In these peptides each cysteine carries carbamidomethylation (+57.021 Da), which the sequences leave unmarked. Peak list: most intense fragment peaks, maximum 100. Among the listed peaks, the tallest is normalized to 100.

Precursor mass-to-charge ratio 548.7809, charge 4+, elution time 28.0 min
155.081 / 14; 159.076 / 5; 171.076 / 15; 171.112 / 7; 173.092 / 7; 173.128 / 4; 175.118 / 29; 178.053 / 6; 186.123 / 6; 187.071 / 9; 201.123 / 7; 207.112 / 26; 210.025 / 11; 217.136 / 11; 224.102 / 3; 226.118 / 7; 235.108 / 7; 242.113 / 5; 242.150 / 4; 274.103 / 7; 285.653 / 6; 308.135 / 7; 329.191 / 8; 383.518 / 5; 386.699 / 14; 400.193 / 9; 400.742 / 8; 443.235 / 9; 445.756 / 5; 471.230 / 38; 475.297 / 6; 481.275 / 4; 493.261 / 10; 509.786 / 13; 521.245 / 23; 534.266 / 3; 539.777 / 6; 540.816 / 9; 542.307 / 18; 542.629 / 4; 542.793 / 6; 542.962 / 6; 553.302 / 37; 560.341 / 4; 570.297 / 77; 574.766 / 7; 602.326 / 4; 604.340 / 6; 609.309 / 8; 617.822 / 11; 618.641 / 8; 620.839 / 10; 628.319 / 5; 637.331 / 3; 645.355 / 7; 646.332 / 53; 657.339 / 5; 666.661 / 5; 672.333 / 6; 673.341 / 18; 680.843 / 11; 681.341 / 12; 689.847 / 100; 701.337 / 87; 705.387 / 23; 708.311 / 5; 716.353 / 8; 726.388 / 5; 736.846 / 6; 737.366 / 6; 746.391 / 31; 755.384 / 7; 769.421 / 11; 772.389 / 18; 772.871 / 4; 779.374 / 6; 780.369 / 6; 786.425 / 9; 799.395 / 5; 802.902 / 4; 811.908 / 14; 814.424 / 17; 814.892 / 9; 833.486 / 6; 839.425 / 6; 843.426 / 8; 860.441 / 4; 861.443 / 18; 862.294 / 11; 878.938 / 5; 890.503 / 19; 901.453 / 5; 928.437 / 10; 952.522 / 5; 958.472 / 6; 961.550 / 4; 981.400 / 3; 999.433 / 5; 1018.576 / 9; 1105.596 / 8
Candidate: RDQAVMISGESGAGKTEATKR
Certainty: confident
Elemental formula: C88H154N30O33S
Precursor mass error: -3.2 ppm
Share of listed intensity explained: 65%
Bonds covered: 16 of 20
Organism: Homo sapiens
Precursor neutral mass: 2191.094 Da
Peak identities:
689.847  y14++
701.337  b6
570.297  b5
646.332  y13++
471.230  b4
553.302  y11++
746.391  y15++
175.118  y1
705.387  y6
890.503  y8
673.341  b20+++
861.443  y17++
542.307  a5
814.424  b7
811.908  y16++
155.081  AT-H2O internal
509.786  y10++
681.341  y14-NH3++
680.843  y14-H2O++
617.822  y12++
400.193  b3
443.235  a4
786.425  a7
187.071  GE internal
1105.596  y11
609.309  y12-NH3++
171.112  AV internal
173.092  AT internal
274.103  SGE internal
201.123  IS internal
285.653  b5++
186.123  GK internal
833.486  y7
958.472  b9
475.297  y4
604.340  y5
901.453  b8
445.756  y8++
159.076  GE-CO internal
173.128  IS-CO internal
961.550  y9
481.275  y9++
802.902  y16-H2O++
637.331  y13-H2O++

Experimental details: This one is from Homo sapiens. Sample conditions: material: lung tissue; clinical group: adjacent non-malignant lung tissue; method: nanoLC-MS/MS, Q Exactive Plus, data-dependent, label-free. Peptides were generated by digestion with trypsin. Tandem mass spectra were obtained by HCD.